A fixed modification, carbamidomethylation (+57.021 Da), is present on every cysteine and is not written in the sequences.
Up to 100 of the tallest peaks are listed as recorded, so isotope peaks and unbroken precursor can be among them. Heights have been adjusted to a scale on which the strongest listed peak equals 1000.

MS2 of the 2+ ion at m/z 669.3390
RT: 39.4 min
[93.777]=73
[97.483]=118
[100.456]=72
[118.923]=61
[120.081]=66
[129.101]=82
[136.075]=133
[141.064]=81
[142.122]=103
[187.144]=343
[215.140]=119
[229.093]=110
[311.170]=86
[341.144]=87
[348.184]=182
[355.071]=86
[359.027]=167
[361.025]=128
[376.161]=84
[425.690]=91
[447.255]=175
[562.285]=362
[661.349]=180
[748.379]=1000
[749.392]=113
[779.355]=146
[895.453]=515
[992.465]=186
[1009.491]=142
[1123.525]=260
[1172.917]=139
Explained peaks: F immonium = 120.081 | y1-18 = 129.101 | a2 = 187.144 | b2 = 215.140 | internal-NN = 229.093 | b3-18 = 311.170 | y3 = 348.184 | internal-NNF = 376.161 | y4 = 447.255 | y5 = 562.285 | y6 = 661.349 | y7 = 748.379 | y8 = 895.453 | y9-17 = 992.465 | y9 = 1009.491 | y10 = 1123.525
Candidate: LTNNFSVDVNSK
Chance of being right: 99%
Modified residues: none
Chemical formula: C57H92N16O21
Calculated monoisotopic mass: 1336.6623 Da
Precursor mass error: +0.9 ppm
Cleavages seen: 8 of 11
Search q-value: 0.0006
Source protein: GRIP domain-containing protein (GSPATT00007625001, A0CI73)
Taxon: Paramecium tetraurelia

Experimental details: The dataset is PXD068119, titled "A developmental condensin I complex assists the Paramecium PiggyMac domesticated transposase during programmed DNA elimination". Derived from Paramecium tetraurelia. Proximity-labelled proteins separated in gel; plugs destained, reduced (DTT), alkylated (IAA), trypsin digested, ZipTip desalted; nano-LC C18 98-min gradient on Q Exactive Plus, positive mode, Top20 HCD DDA. For digestion, trypsin was used.